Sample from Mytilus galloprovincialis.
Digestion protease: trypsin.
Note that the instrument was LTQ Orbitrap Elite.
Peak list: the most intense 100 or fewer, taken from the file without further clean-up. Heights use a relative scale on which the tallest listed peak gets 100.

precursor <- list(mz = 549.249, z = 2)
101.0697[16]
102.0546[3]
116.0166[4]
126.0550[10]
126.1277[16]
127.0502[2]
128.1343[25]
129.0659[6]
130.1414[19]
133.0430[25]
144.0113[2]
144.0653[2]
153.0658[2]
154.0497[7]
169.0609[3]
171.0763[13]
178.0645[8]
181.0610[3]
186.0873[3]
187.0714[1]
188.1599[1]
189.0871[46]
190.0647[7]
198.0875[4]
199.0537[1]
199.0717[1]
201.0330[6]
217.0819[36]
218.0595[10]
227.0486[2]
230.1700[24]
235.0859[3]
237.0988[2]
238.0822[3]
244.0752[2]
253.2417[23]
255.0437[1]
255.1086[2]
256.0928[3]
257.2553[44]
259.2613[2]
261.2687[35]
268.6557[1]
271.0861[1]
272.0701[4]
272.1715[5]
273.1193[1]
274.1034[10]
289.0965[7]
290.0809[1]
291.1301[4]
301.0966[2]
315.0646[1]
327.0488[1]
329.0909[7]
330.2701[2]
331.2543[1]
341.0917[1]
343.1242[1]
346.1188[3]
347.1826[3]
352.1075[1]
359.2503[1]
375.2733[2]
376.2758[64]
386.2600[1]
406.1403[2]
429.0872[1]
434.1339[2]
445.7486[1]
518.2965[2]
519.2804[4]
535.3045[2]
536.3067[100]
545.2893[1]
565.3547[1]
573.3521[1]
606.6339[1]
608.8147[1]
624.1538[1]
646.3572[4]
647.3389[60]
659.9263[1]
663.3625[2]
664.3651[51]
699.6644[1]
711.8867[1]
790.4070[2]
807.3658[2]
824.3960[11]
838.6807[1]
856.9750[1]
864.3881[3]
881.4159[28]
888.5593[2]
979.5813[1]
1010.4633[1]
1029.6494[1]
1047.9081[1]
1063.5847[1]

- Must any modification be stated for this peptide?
  Yes, the peptide bears carbamidomethylation on C4, carbamidomethylation on C6 and a TMT 6/10/11-plex tag on K7.

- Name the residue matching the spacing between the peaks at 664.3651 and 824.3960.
  The gap amounts to 160.0309; the matching residue is cysteine (C) with carbamidomethylation at residue mass 160.0306.

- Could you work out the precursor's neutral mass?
  By the relation M = (m/z − 1.00728) × 2, M is 1096.483 Da.

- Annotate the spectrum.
  y1	376.2758
y2	536.3067
y3	664.3651
y4	824.3960
y5	881.4159
y6	1010.4633
b2	217.0819
b3	274.1034
b4	434.1339
y1-NH3	359.2503
y2-H2O	518.2965
y2-NH3	519.2804
y3-H2O	646.3572
y3-NH3	647.3389
y4-NH3	807.3658
y5-NH3	864.3881
b2-H2O	199.0717
b3-H2O	256.0928
a2	189.0871
a4	406.1403
EG-H2O internal	169.0609
EG internal	187.0714
GC(+57.02)-CO internal	190.0647
GC(+57.02) internal	218.0595
C(+57.02)Q internal	289.0965
GC(+57.02)Q internal	346.1188
imm(Q)	101.0697
imm(E)	102.0546
imm(C(cam))	133.0430
whole tag	230.1700
reporter	126.1277
reporter	128.1343
reporter	130.1414

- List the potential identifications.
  {"SEGC(+57.02)QC(+57.02)K(+229.16)": 0.99}

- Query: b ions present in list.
  b2, b3 and b4.